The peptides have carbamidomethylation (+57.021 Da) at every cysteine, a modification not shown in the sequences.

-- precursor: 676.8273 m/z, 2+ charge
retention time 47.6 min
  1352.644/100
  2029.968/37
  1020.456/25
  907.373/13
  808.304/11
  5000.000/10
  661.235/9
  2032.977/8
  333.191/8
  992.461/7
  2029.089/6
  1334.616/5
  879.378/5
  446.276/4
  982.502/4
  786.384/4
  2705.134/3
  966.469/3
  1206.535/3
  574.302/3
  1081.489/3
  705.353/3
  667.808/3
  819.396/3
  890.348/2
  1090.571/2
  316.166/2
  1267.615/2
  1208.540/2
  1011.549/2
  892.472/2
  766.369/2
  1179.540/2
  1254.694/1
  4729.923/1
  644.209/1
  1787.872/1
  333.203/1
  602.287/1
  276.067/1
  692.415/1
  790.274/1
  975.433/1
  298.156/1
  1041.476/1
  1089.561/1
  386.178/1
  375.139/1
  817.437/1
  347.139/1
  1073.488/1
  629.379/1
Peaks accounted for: 333.191 = y(2) +WK, 446.276 = y(3) +L, 692.415 = y(5) +FV, 386.178 = b(3) +RND, 661.235 = b(5) +CD, 808.304 = b(6) +F, 907.373 = b(7) +V, 1020.456 = b(8) +L, 1206.535 = b(9) +W, 316.166 = y(2)-NH3, 644.209 = b(5)-NH3, 890.348 = b(7)-NH3, 879.378 = a(7), 992.461 = a(8), 1352.644 = prec
Proposed sequence: RNDCDFVLWK (prob. 99%)
Modifications: only the fixed ones | Chemical formula: C60H89N17O17S | Error: +4.2 ppm | Precursor neutral mass: 1351.640 Da

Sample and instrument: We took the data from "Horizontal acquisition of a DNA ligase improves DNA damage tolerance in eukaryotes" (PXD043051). Biological source: Adineta vaga. Sample conditions: material: whole animal soluble protein extract. Peptides were generated by digestion with trypsin. The mass spectrometer used for acquisition was timsTOF Pro.